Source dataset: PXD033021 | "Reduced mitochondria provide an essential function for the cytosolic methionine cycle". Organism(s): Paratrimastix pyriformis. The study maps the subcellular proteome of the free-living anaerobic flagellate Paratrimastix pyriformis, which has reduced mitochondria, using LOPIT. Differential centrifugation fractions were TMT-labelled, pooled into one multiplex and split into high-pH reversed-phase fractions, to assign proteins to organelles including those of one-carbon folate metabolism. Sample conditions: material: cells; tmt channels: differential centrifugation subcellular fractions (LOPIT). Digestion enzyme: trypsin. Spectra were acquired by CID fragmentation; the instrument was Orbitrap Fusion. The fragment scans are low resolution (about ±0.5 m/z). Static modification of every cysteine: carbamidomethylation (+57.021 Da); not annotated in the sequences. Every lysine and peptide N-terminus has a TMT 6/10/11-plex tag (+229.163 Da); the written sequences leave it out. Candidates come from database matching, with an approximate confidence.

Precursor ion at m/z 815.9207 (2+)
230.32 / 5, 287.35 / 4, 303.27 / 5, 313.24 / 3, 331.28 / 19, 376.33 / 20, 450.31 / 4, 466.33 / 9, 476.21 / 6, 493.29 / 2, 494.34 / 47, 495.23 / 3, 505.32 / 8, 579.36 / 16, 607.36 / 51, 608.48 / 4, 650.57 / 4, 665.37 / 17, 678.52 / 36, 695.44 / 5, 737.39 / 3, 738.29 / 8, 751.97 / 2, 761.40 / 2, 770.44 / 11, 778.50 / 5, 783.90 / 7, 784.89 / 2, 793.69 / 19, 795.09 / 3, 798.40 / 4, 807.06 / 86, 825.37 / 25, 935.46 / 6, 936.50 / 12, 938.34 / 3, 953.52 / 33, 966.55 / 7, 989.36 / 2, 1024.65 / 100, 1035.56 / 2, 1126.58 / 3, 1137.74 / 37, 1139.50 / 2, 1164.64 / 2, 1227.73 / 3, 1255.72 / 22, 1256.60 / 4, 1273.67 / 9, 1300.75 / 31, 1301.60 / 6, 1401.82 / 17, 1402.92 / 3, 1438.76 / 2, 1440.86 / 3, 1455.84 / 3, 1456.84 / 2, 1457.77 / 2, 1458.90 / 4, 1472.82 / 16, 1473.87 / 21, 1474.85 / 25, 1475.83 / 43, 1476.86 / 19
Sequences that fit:
1. TYIAQCCEK - 99%
Theoretical neutral mass: 1629.8260 Da
Explained intensity: 70%
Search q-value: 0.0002
Source protein: Clathrin heavy chain (PAPYR_10260, A0ABQ8U846)
Residues: 603-611
Protein's organism: Paratrimastix pyriformis
Observed mass: 1629.827 Da
Fragment matches: 376.33 y1+; 505.32 y2+; 665.37 y3+; 825.37 y4+; 953.52 y5+; 1024.65 y6+; 1137.74 y7+; 1300.75 y8+; 331.28 b1+; 494.34 b2+; 607.36 b3+; 678.52 b4+; 966.55 b6+; 1126.58 b7+; 1255.72 b8+; 935.46 y5-H2O+; 936.50 y5-NH3+; 476.21 b2-H2O+; 303.27 a1+; 466.33 a2+; 579.36 a3+; 650.57 a4+; 778.50 a5+; 1227.73 a8+; 807.06 prec-H2O++; 495.23 b2+ isotope; 608.48 b3+ isotope; 1256.60 b8+ isotope; 1301.60 y8+ isotope